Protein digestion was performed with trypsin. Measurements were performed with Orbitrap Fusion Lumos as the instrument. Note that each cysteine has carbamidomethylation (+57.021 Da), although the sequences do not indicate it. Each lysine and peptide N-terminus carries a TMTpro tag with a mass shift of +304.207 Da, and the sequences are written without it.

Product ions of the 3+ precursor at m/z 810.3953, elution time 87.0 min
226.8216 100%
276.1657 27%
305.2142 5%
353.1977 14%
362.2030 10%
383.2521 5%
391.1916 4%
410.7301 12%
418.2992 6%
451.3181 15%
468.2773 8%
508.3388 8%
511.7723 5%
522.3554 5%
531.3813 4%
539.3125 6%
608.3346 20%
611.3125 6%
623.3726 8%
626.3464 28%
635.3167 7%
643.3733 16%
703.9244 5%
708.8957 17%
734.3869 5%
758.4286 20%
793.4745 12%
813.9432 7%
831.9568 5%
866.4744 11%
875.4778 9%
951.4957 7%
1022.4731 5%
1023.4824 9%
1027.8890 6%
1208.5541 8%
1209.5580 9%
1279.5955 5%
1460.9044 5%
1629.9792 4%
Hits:
* YASPPMAQAWCQVMLDTR	firm
Chemical formula: C100[13C]7H166N26[15N]2O30S3; Mass error: -0.9 ppm; Cleavages seen: 11 of 17; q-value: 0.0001; Precursor neutral mass: 2428.164 Da
Peak assignments:
- y2, 276.1657
- whole tag, 305.2142
- y3, 391.1916
- b1, 468.2773
- b2, 539.3125
- b3-18, 608.3346
- b3, 626.3464
- y5, 635.3167
- y6, 734.3869
- b6, 951.4957
- y8, 1022.4731
- y9, 1208.5541
- y9 13C, 1209.5580
- y10, 1279.5955